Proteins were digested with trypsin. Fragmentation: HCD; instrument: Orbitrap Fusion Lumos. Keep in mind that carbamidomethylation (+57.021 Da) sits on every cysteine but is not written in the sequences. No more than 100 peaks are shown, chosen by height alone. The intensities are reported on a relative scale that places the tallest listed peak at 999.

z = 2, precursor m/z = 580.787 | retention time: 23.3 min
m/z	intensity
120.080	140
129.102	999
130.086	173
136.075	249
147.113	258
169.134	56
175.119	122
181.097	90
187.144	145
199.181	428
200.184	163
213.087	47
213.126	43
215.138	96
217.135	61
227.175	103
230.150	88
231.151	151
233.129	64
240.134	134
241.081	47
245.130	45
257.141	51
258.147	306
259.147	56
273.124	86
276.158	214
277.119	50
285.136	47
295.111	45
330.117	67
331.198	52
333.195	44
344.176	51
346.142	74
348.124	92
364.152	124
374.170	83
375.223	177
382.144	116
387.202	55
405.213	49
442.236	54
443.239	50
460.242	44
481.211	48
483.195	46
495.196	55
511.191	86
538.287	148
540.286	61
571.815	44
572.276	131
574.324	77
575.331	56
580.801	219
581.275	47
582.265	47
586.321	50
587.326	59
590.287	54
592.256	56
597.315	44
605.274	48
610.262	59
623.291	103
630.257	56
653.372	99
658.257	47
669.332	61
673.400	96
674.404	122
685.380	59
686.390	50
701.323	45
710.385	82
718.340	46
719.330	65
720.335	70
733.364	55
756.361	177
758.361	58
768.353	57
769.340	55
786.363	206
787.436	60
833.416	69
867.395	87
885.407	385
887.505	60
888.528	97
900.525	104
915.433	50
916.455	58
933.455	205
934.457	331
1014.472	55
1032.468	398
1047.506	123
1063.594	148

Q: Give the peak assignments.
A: 147.11 y1 +K | 276.16 y2 +E | 375.22 y3 +V | 538.29 y4 +Y | 669.33 y5 +M | 756.36 y6 +S | 1032.47 y8 +FE | 405.21 b3 +KFE | 623.29 b5 +SM | 786.36 b6 +Y | 885.41 b7 +V | 1014.47 b8 +E | 129.10 y1-18 | 130.09 y1-17 | 258.15 y2-18 | 259.15 b2-17 | 387.20 b3-18 | 605.27 b5-18 | 768.35 b6-18 | 867.40 b7-18 | 572.28 precursor-17^2+ | 346.14 int(FES-18) | 348.12 int(ESM) | 364.15 int(FES) | 382.14 int(SMY) | 481.21 int(SMYV) | 120.08 immonium F | 136.08 immonium Y

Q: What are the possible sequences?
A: KFESMYVEK
Probability: 0.99

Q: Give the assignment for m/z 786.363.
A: Peak at m/z 786.363, assigned b6: the first 6 residues (KFESMY), charge 1+.

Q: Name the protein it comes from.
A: Phosphatidylcholine translocator ABCB4 (Abcb4, P21440), residues 911 to 919.

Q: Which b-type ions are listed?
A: b3, b5, b6, b7 and b8.

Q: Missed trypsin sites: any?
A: It contains 1, located after K1.